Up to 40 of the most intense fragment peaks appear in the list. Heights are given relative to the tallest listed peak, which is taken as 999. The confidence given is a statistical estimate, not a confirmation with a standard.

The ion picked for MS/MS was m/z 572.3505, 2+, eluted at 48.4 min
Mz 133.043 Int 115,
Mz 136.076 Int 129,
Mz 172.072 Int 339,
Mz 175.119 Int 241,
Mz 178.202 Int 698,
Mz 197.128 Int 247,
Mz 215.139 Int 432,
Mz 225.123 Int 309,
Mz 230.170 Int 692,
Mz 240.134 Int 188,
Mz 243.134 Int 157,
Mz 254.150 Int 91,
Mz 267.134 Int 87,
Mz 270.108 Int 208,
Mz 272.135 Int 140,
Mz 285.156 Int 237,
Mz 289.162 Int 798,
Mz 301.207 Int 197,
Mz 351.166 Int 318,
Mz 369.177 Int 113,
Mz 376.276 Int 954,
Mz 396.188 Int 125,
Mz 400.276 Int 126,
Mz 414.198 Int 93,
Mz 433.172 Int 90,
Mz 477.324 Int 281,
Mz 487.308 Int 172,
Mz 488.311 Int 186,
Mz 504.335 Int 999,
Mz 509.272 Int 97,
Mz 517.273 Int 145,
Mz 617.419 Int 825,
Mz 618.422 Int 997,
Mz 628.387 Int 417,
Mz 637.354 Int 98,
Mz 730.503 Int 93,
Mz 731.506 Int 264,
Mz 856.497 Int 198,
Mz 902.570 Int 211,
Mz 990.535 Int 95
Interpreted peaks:
376.276  y1
504.335  y2
617.419  y3
730.503  y4
243.134  b2
414.198  b4
487.308  y2-NH3
225.123  b2-H2O
396.188  b4-H2O
509.272  b5-H2O
215.139  a2
285.156  LGN internal
230.170  whole tag
Suggested sequence: ELGNIIQK(tmt)
Confidence: confident
Other possibilities: nothing close
Formula: C48[13C]4H91N12[15N]O15
Calculated mass: 1142.6862 Da
Matched intensity: 42%
Bond coverage: 5 of 7
Order not fixed by the main ion series: E1-L2, G3-N4

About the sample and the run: Material from Mus musculus was analysed. Proteins were proteolysed with trypsin. Instrument = Orbitrap Fusion Lumos; fragmentation = HCD.